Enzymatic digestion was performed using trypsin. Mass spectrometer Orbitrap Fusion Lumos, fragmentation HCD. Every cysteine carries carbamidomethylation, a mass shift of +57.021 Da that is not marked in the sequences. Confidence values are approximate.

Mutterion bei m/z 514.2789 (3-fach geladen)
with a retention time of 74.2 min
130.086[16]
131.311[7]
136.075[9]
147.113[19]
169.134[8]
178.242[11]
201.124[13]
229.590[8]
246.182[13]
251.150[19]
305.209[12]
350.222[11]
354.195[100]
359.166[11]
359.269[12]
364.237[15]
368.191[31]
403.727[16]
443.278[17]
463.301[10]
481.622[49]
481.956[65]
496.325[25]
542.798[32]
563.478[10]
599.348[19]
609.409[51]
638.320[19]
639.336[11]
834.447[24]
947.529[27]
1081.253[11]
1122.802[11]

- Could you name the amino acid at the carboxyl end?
  Lysine, symbol K.

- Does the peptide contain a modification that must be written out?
  Yes, the peptide is modified: phosphorylation on S6.

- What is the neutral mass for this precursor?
  The expression (m/z − 1.00728) × 3 evaluates to 1539.815 Da.

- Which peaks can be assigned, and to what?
  130.086: y1-17
147.113: y1
246.182: y2
251.150: internal LH
305.209: y5^2+
350.222: internal VLH
359.166: b3
359.269: y3
364.237: internal LHL
368.191: b7-98^2+
463.301: internal VLHL
481.622: p-98^3+
481.956: p-98^3+ isotope
496.325: y4
542.798: b10-98^2+
599.348: b11-98^2+
609.409: y5
638.320: b6-98
834.447: b8-98
947.529: b9-98

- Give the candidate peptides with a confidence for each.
  DSRPLS[Phospho]PVLHLVK
Confidence: 98%

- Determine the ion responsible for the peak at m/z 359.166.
  The ion b3 gives the peak at m/z 359.166; it corresponds to the first 3 residues (DSR), charge 1+.

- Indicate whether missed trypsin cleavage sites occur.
  No missed cleavages.